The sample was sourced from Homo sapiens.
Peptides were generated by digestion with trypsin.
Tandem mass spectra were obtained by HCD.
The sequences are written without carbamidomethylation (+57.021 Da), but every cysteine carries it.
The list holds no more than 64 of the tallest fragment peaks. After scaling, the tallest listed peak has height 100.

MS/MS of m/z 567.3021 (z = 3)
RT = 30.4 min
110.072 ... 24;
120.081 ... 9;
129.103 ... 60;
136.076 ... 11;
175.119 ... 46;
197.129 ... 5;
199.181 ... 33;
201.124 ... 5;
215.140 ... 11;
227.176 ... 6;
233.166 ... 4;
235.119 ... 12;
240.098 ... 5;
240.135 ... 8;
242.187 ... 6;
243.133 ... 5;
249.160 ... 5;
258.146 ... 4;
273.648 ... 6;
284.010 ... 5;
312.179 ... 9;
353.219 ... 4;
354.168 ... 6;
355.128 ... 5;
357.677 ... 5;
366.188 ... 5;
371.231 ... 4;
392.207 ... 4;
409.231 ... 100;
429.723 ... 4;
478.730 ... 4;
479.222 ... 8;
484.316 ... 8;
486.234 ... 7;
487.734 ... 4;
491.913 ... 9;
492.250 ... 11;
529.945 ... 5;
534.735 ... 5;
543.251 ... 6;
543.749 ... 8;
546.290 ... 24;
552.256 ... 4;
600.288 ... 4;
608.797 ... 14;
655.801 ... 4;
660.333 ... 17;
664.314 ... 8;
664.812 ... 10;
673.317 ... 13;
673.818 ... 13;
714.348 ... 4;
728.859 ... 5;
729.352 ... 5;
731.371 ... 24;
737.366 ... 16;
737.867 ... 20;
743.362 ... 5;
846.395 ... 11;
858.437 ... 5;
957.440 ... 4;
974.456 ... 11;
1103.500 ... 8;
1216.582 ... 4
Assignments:
- 175.119: y1
- 312.179: y2
- 409.231: y3
- 546.290: y4
- 273.648: y4(2+)
- 660.333: y5
- 731.371: y6
- 366.188: y6(2+)
- 846.395: y7
- 974.456: y8
- 487.734: y8(2+)
- 1103.500: y9
- 552.256: y9(2+)
- 1216.582: y10
- 608.797: y10(2+)
- 673.317: y11(2+)
- 737.366: y12(2+)
- 491.913: y12(3+)
- 227.176: b2
- 484.316: b4
- 392.207: y3-17
- 714.348: y6-17
- 357.677: y6-17(2+)
- 957.440: y8-17
- 479.222: y8-17(2+)
- 543.251: y9-18(2+)
- 600.288: y10-17(2+)
- 664.314: y11-18(2+)
- 728.859: y12-17(2+)
- 199.181: a2
- 215.140: int EL-28
- 235.119: int HP
- 240.135: int KE-18
- 242.187: int LK
- 243.133: int EL
- 258.146: int KE
- 353.219: int LKE-18
- 371.231: int LKE
- 110.072: Imm-H
- 492.250: y12(3+) iso1
- 543.749: y9-18(2+) iso1
- 664.812: y11-18(2+) iso1
- 673.818: y11(2+) iso1
- 737.867: y12(2+) iso1
Putative IDs: {"LLKELEQN[+0.9840]ANHPHR": "98%"}
Explained intensity: 77% | Backbone bonds with an ion: 12 of 13 | Protein match: BAG family molecular chaperone regulator 5 (BAG5, Q9UL15) | Protein's organism: Homo sapiens | Precursor neutral mass: 1698.884 Da | Order not shown by the fragments: none